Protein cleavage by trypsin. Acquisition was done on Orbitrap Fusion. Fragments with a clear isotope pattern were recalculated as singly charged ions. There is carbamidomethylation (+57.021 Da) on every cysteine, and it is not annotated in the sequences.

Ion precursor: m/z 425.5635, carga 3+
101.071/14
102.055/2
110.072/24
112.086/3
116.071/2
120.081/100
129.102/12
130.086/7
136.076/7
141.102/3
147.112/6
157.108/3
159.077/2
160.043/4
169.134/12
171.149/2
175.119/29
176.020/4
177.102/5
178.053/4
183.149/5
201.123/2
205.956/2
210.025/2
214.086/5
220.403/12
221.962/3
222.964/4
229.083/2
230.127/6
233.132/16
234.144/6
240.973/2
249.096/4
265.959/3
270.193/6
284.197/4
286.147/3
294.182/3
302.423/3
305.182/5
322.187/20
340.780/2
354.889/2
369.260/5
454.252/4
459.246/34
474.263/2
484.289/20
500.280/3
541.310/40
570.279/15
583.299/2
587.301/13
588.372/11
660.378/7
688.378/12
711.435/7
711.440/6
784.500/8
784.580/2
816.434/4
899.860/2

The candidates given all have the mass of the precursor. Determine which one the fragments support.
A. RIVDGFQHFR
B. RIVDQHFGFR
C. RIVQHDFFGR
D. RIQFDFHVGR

A, that is, RIVDGFQHFR. The counts of b and y ions that match are 11 for A, 5 for B, 3 for C and 2 for D.

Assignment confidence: 0.99
Interpreted peaks: 101.071 = immonium Q | 110.072 = immonium H | 112.086 = immonium R-NH3 | 120.081 = immonium F | 157.108 = y1-H2O | 175.119 = y1 | 230.127 = y3++ | 270.193 = b2 | 322.187 = y2 | 369.260 = b3 | 459.246 = y3 | 484.289 = b4 | 541.310 = b5 | 570.279 = y4-NH3 | 587.301 = y4 | 660.378 = a6 | 688.378 = b6 | 816.434 = b7